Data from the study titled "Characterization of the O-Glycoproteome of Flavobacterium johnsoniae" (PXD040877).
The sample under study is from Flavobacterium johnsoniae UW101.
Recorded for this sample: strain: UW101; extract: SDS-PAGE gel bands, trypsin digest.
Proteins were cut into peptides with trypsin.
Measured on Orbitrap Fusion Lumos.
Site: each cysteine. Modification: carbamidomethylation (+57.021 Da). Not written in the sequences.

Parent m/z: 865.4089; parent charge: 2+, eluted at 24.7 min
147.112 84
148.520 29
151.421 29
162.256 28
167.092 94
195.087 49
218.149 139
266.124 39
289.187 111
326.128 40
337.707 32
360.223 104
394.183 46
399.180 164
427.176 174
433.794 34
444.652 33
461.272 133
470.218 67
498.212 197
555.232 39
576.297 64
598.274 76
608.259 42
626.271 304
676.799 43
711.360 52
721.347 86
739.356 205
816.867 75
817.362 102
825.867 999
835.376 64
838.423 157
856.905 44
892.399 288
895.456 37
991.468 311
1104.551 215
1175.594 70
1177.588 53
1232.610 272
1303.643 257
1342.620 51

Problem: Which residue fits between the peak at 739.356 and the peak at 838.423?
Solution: That is a gap of 99.067, so it matches valine (V) (residue mass 99.068).

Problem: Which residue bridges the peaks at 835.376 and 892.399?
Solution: Spacing 57.023 -> glycine (G), residue mass 57.021.

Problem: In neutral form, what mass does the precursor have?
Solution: From (m/z − 1.00728) × 2 we get 1728.803 Da.

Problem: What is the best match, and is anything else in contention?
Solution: TMGHAGAIVGGSDDTAAAK 99%

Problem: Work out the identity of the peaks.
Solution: 147.112 y1, 218.149 y2, 289.187 y3, 360.223 y4, 461.272 y5, 576.297 y6, 835.376 y9, 892.399 y10, 991.468 y11, 1104.551 y12, 1175.594 y13, 1232.610 y14, 1303.643 y15, 427.176 b4, 498.212 b5, 555.232 b6, 626.271 b7, 739.356 b8, 838.423 b9, 817.362 y9-H2O, 608.259 b7-H2O, 721.347 b8-H2O, 676.799 b15-H2O++, 399.180 a4, 470.218 a5, 598.274 a7, 711.360 a8, 856.905 precursor-NH3++, 167.092 int GH-CO, 195.087 int GH, 266.124 int GHA, 326.128 int MGH